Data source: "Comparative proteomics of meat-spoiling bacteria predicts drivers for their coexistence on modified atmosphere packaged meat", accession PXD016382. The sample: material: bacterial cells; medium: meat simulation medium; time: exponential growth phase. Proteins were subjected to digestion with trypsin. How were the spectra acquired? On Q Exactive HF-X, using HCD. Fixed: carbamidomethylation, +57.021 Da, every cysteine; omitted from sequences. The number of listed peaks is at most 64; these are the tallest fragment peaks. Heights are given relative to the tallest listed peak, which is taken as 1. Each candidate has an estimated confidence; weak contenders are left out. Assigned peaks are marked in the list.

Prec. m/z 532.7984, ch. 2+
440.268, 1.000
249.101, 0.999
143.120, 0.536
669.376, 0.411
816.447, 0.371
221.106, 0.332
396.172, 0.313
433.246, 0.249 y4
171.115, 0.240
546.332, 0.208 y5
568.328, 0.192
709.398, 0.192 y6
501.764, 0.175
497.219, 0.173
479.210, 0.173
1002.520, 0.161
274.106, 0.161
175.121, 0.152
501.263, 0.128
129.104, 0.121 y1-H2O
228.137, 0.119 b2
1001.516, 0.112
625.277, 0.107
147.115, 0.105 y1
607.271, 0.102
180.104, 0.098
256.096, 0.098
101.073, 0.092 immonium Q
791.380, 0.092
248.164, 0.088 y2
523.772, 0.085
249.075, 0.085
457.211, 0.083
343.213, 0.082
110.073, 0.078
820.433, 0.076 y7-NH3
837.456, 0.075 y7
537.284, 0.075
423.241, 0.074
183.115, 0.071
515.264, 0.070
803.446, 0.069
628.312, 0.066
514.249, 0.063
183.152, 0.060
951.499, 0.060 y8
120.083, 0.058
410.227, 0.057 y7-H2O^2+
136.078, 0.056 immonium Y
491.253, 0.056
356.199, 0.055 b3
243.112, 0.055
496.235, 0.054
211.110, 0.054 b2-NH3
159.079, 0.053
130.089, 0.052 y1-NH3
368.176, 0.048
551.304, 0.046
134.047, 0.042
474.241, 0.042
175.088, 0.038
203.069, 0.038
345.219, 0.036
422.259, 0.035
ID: LNQYIGQTK [very high]
PTMs: none; Chemical formula: C47H77N13O15; Precursor mass error: +15.1 ppm; Share of listed intensity explained: 18%; Bonds covered: 7 of 8; Protein: Holliday junction branch migration complex subunit RuvB (ruvB, A0AAW9JP92); Protein positions: 29-37; Taxon: Carnobacterium maltaromaticum; Neutral mass: 1063.582 Da; Residues whose order the peaks leave open: G6-Q7